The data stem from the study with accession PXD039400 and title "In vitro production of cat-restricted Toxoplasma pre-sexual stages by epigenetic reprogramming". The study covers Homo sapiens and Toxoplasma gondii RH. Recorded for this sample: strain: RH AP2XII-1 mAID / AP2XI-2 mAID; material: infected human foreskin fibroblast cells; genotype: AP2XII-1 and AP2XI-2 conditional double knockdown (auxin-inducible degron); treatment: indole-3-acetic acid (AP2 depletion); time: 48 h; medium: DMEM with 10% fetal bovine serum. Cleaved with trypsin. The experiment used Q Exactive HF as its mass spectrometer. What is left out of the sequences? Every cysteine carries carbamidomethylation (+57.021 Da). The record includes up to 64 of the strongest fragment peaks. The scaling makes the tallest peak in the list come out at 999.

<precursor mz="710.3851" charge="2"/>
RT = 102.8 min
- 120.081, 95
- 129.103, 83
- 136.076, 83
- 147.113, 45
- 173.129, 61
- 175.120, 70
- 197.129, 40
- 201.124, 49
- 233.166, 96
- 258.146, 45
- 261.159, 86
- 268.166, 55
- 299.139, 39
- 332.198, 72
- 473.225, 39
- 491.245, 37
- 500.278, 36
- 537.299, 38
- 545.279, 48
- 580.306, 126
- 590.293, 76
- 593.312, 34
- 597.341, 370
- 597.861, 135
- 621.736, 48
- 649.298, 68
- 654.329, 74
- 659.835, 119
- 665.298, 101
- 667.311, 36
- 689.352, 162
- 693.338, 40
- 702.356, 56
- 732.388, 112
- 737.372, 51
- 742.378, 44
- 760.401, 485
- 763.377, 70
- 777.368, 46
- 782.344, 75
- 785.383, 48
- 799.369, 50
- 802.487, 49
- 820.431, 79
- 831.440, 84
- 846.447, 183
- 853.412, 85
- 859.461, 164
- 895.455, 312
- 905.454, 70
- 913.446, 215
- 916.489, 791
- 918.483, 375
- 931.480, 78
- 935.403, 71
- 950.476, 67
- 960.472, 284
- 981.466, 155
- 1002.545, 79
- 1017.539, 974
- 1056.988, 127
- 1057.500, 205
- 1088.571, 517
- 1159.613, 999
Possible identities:
1) FIAATGVYPPEVR, 99%
Elemental formula: C67H102N16O18; Calculated monoisotopic mass: 1418.7558 Da; Error: -0.1 ppm; Matched intensity: 53%; Cleavages seen: 9 of 12; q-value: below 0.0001; Protein match: Nucleolar protein 10 (BN1205_050560, A0A0F7URF4); Location: 74-86; Measured neutral mass: 1418.756 Da
Peaks accounted for: {"120.081": "F immonium", "136.076": "Y immonium", "175.120": "y1", "233.166": "a2", "258.146": "TGV internal", "261.159": "b2", "332.198": "b3", "500.278": "y4", "580.306": "y11^2", "597.341": "y5", "742.378": "y6-H2O", "760.401": "y6", "859.461": "y7", "916.489": "y8", "1017.539": "b10", "1088.571": "y10", "1159.613": "y11"}